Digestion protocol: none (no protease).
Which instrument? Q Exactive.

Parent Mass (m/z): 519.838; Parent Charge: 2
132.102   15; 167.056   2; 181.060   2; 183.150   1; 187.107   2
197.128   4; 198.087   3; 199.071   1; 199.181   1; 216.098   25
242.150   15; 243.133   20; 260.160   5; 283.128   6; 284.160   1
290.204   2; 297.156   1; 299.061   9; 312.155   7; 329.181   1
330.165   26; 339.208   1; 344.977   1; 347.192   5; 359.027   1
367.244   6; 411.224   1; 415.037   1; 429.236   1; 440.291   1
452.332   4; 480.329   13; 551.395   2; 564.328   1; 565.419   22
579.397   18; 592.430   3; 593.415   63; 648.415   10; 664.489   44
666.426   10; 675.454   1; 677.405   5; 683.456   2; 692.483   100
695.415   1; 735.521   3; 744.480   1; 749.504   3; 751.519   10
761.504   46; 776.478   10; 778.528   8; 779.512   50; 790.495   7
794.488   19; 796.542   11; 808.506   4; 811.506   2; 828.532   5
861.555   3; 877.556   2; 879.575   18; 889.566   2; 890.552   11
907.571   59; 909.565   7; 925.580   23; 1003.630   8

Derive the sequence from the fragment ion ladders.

The precursor has m/z 519.838 and charge 2+, which gives a neutral mass of 1037.661 Da.

The y ladder begins at 19.018 (water plus a proton) and is read from the C-terminus:
y1 132.102: +113.084 = L/I
y2 260.160: +128.058 = Q
y3 347.192: +87.032 = S
y ion 828.532: +481.340 = an open gap
y ion 925.580: +97.048 = P
From the end of the y ladder to the whole peptide (MH+): 113.09 = L/I

Stepping through the b ions from the N-terminus, beginning from a proton (1.007):
b ion 367.244: +366.237 = an open gap
b ion 480.329: +113.085 = L/I
b ion 593.415: +113.086 = L/I
b ion 692.483: +99.068 = V
b ion 779.512: +87.029 = S
b ion 907.571: +128.059 = Q
From: last b ion; to: whole peptide (MH+ - H2O); difference: 113.09 = L/I

b 367.244 plus y 828.532 differs from the neutral mass plus two protons by 156.10 = R

With a calculated mass of 1037.660 Da, IPRLIVSQL is the matched peptide. Note that the steps do not separate L from I.

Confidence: very strong, 99%
Annotation: 132.102 -> y1; 183.150 -> a2; 187.107 -> VS internal; 198.087 -> SQ-H2O internal; 216.098 -> SQ internal; 242.150 -> y2-H2O; 243.133 -> y2-NH3; 260.160 -> y2; 329.181 -> y3-H2O; 330.165 -> y3-NH3; 347.192 -> y3; 367.244 -> b3; 429.236 -> y4-NH3; 452.332 -> a4; 480.329 -> b4; 565.419 -> a5; 579.397 -> PRLIV internal; 593.415 -> b5; 664.489 -> a6; 666.426 -> PRLIVS internal; 675.454 -> b6-NH3; 692.483 -> b6; 751.519 -> a7; 761.504 -> b7-H2O; 779.512 -> b7; 811.506 -> y7-NH3; 828.532 -> y7; 879.575 -> a8; 889.566 -> b8-H2O; 890.552 -> b8-NH3; 907.571 -> b8; 925.580 -> y8